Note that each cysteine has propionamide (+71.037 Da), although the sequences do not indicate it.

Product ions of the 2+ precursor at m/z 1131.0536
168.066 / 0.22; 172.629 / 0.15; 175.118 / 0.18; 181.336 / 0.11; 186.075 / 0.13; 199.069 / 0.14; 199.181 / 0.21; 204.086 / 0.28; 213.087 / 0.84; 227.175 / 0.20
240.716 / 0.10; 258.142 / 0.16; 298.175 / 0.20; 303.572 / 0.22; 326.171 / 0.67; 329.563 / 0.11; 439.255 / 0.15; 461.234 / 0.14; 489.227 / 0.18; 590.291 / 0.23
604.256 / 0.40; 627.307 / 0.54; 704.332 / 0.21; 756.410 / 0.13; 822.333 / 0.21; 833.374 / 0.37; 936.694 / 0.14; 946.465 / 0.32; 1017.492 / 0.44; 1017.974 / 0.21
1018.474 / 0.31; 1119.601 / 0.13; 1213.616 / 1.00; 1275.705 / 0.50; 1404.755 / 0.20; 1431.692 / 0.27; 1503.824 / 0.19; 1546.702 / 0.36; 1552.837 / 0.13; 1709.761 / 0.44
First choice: LLPDIYDW(diox)PVALENWEQK
Match confidence: very likely, 90%
Theoretical neutral mass: 2260.1052 Da; Protein's organism: Bos taurus; Measured neutral mass: 2260.093 Da; Order not shown by the fragments: P3-D4, P9-V10, W15-K18
Explained peaks:
mz,ion
199.181,a2
213.087,internal PD
227.175,b2
258.142,y2-NH3
326.171,internal LPD
439.255,b4
590.291,y4
604.256,internal PDIYD
704.332,y5
833.374,y6
946.465,y7
1017.492,y8
1017.974,y16^2+
1018.474,y16^2+ M+1
1213.616,y10
1431.692,y11
1546.702,y12
1709.761,y13

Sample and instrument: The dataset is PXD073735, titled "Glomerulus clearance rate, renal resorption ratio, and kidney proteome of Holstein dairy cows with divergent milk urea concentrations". The sample originates from Bos taurus. For digestion, trypsin was used. Instrument: Q Exactive HF.